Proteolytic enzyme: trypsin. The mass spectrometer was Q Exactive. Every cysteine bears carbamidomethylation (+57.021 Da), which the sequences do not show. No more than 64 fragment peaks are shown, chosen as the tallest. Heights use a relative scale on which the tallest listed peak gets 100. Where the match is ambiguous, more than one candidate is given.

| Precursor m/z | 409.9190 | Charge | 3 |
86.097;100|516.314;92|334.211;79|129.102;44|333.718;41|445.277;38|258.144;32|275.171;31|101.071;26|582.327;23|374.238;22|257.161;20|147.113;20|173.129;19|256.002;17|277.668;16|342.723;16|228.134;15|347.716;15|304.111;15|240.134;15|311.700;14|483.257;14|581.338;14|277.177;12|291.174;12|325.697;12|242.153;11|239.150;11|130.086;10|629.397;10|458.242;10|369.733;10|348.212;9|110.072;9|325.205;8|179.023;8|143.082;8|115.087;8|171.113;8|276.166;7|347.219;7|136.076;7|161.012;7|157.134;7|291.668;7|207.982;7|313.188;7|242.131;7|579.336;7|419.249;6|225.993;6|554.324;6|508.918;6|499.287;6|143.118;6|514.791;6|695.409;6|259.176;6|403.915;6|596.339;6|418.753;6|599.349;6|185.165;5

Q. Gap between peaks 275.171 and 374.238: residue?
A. Observed difference: 99.067. Matching residue: valine (V). Residue mass: 99.068.

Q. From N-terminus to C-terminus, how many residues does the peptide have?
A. Residue count: 11.

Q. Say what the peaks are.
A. 86.097 (immonium L/I), 101.071 (a1), 115.087 (int(AA-CO)), 129.102 (y1-H2O), 130.086 (y1-NH3), 143.082 (int(AA)), 143.118 (int(AV-CO)), 147.113 (y1), 171.113 (int(AV)), 228.134 (int(VQ)), 239.150 (b2-H2O), 240.134 (b2-NH3), 242.131 (b4-NH3(2+)), 257.161 (b2), 258.144 (y2-NH3), 275.171 (y2), 291.174 (b5-H2O(2+)), 291.668 (b5-NH3(2+)), 347.716 (b6-H2O(2+)), 348.212 (b6-NH3(2+)), 374.238 (y3), 403.915 (parent-H2O(3+)), 418.753 (b8-H2O(2+)), 419.249 (b8-NH3(2+)), 445.277 (y4), 483.257 (b4-NH3), 499.287 (y5-NH3), 516.314 (y5), 581.338 (b5-H2O), 582.327 (b5-NH3), 599.349 (b5), 629.397 (y6), 695.409 (b6-NH3)

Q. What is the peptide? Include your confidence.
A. QKKDVIAAVQK
Conf.: 99%